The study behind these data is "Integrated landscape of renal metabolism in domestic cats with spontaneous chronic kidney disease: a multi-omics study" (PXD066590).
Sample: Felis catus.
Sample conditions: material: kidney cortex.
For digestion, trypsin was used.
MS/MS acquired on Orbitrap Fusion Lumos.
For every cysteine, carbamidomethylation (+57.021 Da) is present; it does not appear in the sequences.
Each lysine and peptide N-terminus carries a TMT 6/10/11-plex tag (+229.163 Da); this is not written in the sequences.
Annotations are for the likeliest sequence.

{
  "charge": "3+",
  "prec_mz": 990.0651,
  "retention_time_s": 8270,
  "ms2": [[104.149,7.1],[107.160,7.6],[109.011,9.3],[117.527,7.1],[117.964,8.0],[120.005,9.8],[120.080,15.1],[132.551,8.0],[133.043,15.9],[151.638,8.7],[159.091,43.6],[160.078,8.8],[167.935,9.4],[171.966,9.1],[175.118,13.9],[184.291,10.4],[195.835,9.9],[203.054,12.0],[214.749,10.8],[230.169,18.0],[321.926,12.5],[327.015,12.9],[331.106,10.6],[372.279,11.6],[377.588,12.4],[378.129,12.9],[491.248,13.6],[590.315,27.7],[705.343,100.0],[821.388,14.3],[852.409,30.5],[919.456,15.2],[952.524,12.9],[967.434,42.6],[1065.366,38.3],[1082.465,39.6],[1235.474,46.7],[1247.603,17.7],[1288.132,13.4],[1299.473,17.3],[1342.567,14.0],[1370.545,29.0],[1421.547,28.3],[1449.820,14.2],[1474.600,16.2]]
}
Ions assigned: y(1) +R at 175.118, y(10) at 1299.473, b(2) +TC at 491.248, b(3) +V at 590.315, b(4) +D at 705.343, b(5) +F at 852.409, b(6) +D at 967.434, b(7) +D at 1082.465, b(9) +CQ at 1370.545, y(8)-CH4SO at 1065.366, y(10)-CH4SO at 1235.474, y(11)-CH4SO at 1421.547, internal DFD at 378.129, F immonium at 120.080, C(cam) immonium at 133.043, W immonium at 159.091, cleaved tag at 230.169
ID: TCVDFDDCQIWGICDQM(ox)CEDR
Match probability: 0.90
PTMs: oxidation on M17
Chemical formula: C117[13C]4H183N32[15N]O44S5
Calculated mass: 2967.1805 Da
Share of listed intensity explained: 63%
Bond coverage: 9 of 20
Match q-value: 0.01
From protein: EGF-like domain-containing protein (LRP2, A0ABI8A380)
Species: Felis catus
Order not shown by the fragments: T1-C2, C8-Q9, I10-W11, G12-D20